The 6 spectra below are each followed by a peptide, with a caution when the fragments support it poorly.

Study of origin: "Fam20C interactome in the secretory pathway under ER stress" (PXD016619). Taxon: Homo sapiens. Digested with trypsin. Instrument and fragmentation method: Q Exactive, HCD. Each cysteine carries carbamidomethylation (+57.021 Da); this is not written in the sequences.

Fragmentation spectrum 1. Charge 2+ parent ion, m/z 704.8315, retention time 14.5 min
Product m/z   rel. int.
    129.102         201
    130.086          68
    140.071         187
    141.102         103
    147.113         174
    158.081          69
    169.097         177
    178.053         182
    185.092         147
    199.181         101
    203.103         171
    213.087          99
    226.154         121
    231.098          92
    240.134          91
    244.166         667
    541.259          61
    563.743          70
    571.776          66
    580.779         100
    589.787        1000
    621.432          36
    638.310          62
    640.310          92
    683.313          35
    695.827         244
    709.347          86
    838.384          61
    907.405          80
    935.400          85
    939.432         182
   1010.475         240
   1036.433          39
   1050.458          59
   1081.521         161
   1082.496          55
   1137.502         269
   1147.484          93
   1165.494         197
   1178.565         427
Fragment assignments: none
Rank 1: not identified

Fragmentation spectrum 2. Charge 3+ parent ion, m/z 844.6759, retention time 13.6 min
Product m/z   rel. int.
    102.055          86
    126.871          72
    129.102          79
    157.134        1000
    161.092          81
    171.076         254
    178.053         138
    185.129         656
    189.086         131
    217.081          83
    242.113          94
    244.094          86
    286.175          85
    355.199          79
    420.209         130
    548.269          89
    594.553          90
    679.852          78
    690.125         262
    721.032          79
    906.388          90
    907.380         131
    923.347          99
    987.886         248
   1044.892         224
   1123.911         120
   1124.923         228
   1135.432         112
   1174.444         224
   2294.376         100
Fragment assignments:
102.055,E immonium
129.102,y(1)-H2O
157.134,a(2)
161.092,int. TS-CO
171.076,int. TS-H2O
185.129,b(2)
189.086,int. TS
217.081,int. SE
244.094,int. ADG
286.175,b(3)
355.199,b(4)-H2O
420.209,y(4)
548.269,y(5)
906.388,y(8)
907.380,b(10)-H2O
923.347,y(16)(2+)
1044.892,y(19)(2+)
1123.911,y(21)(2+)
1135.432,y(10)
1174.444,y(22)(2+)
Rank 1: ALTSADGASEEQSQNDEDNQGSEK and a sodium ion in place of a proton (+21.982 Da), position not fixed by the fragments (tentative, 40%)

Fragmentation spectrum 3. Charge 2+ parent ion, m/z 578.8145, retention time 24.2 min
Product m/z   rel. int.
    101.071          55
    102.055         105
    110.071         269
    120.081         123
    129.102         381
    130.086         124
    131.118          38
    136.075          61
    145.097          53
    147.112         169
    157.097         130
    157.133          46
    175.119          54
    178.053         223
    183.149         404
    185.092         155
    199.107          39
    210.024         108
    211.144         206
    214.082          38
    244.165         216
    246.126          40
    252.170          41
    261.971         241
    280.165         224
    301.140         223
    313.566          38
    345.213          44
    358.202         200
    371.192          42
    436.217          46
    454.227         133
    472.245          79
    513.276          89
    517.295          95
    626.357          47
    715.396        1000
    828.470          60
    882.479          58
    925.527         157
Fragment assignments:
129.102,y(1)-H2O
130.086,y(1)-NH3
147.112,y(1)
214.082,b(3)-H2O
244.165,y(2)
345.213,y(3)
358.202,y(7)(2+)
371.192,int. PTAT
517.295,y(5)
715.396,y(7)
828.470,y(8)
925.527,y(9)
Rank 1: GSSPLPTATTPK (firm, 99%)
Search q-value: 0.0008
Order not shown by the fragments: G1-S3, P6-T7, A8-T9

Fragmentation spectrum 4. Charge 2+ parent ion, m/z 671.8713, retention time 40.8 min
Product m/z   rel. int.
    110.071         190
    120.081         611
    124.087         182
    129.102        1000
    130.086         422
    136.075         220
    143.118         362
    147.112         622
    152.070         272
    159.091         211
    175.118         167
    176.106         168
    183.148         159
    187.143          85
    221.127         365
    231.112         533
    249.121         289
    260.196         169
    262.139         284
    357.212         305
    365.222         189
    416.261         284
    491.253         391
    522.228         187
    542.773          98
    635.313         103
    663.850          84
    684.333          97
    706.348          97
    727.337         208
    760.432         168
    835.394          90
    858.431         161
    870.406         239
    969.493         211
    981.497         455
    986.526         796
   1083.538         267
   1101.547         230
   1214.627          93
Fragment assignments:
110.071,H immonium
129.102,y(1)-H2O
130.086,y(1)-NH3
147.112,y(1)
260.196,y(2)
357.212,b(3)
727.337,int. PELHLD(na)
760.432,y(6)
969.493,y(8)-NH3
986.526,y(8)
1083.538,b(9)
1101.547,y(9)
1214.627,y(10)
Rank 1: KLDPELHLDIK and a sodium ion in place of a proton (+21.982 Da), position not fixed by the fragments (good, 90%)

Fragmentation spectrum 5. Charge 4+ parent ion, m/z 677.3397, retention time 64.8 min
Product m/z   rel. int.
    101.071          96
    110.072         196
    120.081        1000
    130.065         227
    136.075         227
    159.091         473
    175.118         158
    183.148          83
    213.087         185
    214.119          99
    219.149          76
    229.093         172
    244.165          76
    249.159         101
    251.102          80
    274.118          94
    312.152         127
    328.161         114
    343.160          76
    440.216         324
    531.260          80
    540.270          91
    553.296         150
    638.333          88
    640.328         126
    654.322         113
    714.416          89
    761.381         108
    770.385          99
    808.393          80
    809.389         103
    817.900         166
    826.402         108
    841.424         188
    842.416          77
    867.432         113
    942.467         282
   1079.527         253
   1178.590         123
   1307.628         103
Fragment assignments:
101.071,Q immonium
110.072,H immonium
120.081,F immonium
159.091,W immonium
175.118,y(1)
213.087,b(2)
214.119,int. VN
229.093,int. NN
274.118,int. SW
312.152,b(3)
328.161,int. VNN
343.160,int. DVQ
440.216,b(4)
531.260,y(9)-H2O(2+)
540.270,y(9)(2+)
553.296,b(5)
640.328,b(6)
654.322,y(11)(2+)
770.385,y(6)
808.393,b(7)-H2O
809.389,b(7)-NH3
817.900,y(14)(2+)
826.402,b(7)
841.424,y(7)
867.432,y(15)(2+)
942.467,y(8)
1079.527,y(9)
1178.590,y(10)
1307.628,y(11)
Rank 1: PDVQISWFVNNVEVHTAQTQTHR (firm, 99%)
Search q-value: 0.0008
Order not shown by the fragments: P1-D2, N10-V12, Q18-H22

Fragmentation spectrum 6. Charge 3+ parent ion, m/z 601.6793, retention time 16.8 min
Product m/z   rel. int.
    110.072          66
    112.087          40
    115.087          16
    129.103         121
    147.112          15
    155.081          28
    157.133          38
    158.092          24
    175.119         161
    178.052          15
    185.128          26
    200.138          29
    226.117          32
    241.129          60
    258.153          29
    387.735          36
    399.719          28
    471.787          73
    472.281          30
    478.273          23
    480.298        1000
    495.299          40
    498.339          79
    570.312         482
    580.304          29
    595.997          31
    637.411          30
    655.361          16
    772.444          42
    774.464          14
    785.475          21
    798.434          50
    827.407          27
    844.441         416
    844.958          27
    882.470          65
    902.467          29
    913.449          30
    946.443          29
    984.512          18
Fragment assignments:
110.072,H immonium
112.087,R-NH3 immonium
155.081,b(2)
157.133,int. AL-CO
158.092,y(1)-NH3
175.119,y(1)
185.128,int. AL
226.117,b(3)
387.735,y(6)-NH3(2+)
471.787,y(8)-NH3(2+)
478.273,b(5)-NH3
480.298,y(8)(2+)
495.299,b(5)
498.339,y(4)
595.997,p-NH3(3+)
637.411,y(5)-NH3
774.464,y(6)-NH3
827.407,b(8)-NH3
844.441,b(8)
Rank 1: PGALRPHDPAHRPLLR (good, 90%)
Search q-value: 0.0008
Order not shown by the fragments: P1-G2, L4-R5, P6-D8, P9-R12, P13-L15